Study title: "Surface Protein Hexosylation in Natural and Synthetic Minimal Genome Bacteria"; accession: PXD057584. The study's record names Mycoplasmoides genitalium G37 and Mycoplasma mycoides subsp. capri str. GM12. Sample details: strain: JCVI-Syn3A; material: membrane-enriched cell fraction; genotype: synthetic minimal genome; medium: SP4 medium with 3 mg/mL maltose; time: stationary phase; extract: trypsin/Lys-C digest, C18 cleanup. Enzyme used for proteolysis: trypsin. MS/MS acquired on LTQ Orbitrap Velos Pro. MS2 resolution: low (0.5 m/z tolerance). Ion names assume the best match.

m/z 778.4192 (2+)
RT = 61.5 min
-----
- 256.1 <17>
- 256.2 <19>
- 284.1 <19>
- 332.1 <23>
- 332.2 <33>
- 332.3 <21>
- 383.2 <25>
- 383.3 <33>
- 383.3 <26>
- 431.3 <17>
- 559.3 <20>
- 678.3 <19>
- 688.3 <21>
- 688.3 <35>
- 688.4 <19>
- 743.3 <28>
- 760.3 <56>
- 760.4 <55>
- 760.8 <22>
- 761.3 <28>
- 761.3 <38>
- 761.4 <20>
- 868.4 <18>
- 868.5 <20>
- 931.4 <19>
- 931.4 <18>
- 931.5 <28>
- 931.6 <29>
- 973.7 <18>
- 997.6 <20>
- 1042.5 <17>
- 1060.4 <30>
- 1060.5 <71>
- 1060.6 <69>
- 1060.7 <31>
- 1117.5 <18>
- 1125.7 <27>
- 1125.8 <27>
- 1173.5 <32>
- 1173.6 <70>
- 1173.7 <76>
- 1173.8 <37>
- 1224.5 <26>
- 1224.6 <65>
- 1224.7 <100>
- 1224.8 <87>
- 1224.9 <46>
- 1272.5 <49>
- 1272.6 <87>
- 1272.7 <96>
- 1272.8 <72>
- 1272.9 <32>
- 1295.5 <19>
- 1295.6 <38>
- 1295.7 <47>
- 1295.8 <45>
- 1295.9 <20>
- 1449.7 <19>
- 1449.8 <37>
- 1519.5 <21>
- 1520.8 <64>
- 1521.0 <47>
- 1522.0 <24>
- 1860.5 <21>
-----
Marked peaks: 332.2 y3, 431.3 y4, 559.3 y5, 688.3 y6, 931.6 y8, 1060.5 y9, 1173.7 y10, 1272.7 y11, 284.1 b2, 383.3 b3, 868.5 b7, 997.6 b8, 1125.7 b9, 1224.7 b10, 1295.7 b11, 1042.5 y9-H2O, 256.2 a2
Peptide call: [Carbamidomethyl]-LIVLENEEQVANK
Confidence in the match: leaning
Measured neutral mass: 1554.824 Da